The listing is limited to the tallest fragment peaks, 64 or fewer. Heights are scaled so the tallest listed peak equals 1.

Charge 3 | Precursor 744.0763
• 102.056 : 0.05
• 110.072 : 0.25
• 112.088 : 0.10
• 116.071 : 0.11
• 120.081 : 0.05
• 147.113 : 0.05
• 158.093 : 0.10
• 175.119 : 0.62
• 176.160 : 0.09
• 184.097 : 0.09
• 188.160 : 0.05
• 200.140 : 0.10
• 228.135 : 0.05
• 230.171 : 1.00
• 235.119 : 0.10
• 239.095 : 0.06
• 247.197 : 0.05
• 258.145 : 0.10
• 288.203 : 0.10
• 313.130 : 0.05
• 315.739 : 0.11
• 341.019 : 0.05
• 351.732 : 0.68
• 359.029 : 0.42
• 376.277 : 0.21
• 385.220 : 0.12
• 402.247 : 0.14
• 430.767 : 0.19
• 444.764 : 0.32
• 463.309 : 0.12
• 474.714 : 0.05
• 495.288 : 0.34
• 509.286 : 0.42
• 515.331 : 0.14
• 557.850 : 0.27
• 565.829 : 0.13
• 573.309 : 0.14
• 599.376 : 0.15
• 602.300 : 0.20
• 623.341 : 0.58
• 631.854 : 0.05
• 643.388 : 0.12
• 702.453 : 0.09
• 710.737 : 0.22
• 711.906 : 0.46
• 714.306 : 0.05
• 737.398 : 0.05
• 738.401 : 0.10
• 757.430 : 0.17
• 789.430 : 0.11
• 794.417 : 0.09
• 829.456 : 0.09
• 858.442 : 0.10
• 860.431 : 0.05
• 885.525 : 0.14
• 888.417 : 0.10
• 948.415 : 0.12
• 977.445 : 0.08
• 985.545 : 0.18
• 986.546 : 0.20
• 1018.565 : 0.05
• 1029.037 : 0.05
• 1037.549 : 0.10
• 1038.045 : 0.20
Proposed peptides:
- (tmt)-K(tmt)DGEEIDK(succ)NQINIR (fairly confident, 90%)
PTMs: a TMT 6/10/11-plex tag on the N-terminus, a TMT 6/10/11-plex tag on K1 and succinylation on K8
Precursor error: +2.9 ppm
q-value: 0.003
Protein match: Myosin-binding protein C, slow-type (Mybpc1, A0A571BEN1)
Protein positions: 844-857
Protein's organism: Mus musculus
Observed mass: 2229.207 Da
Fragment assignments:
102.06  Imm-E
112.09  Imm-R-NH3
158.09  y1-NH3
175.12  y1
230.17  intact tag
288.20  y2
351.73  b2++
385.22  y3-NH3
402.25  y3
444.76  b4++
509.29  b5++
515.33  y4
565.83  b6++
623.34  b7++
643.39  y5
702.45  b2
737.40  b8++
738.40  p-NH3+++
757.43  y6
794.42  b9++
858.44  b10++
985.55  y7
986.55  y7 13C

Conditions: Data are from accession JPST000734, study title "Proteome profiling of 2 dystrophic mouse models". This sample is of Mus musculus origin. Conditions of this sample: strain: C57BL/6 background; material: tibialis anterior muscle; health: mixed: healthy and Duchenne muscular dystrophy models; time: 80 weeks of age; multiplexed genotypes: wild type, mdx, mdx52 (3 mice each); fraction: IEF fraction 27. Digestion of the proteins employed trypsin. Acquisition: HCD on Q Exactive.